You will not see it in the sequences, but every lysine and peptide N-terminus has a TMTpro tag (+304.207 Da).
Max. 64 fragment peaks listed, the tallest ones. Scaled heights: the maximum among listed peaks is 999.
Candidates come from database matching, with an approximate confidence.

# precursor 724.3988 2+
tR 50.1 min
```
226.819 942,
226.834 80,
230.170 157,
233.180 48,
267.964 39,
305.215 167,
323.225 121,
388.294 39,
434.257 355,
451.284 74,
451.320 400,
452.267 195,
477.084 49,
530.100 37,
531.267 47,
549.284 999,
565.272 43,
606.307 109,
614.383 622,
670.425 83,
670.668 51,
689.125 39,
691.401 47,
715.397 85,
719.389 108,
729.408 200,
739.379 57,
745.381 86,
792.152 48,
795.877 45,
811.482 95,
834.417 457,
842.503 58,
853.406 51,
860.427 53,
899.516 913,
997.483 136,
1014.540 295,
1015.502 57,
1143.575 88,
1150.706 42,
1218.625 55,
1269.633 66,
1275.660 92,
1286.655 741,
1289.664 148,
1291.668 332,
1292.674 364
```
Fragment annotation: 451.320 [y1 +K], 614.383 [y2 +Y], 729.408 [y3 +D], 899.516 [y5 +GI], 1014.540 [y6 +N[+0.9840]], 434.257 [b1 +E], 549.284 [b2 +N[+0.9840]], 606.307 [b3 +G], 719.389 [b4 +I], 834.417 [b5 +D], 997.483 [b6 +Y], 715.397 [precursor-H2O++], 305.215 [whole tag]
Best candidate: EN[+0.9840]GIDYK
Est. probability: 99%
Other candidates: -
Modifications: deamidation on N2 | Chemical formula: C52[13C]14H104N10[15N]4O21 | Mass error: -1.5 ppm | Matched intensity: 51% | Bond coverage: 6 of 6 | Precursor neutral mass: 1446.783 Da

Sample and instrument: enzyme=trypsin. Which instrument? Orbitrap Fusion Lumos.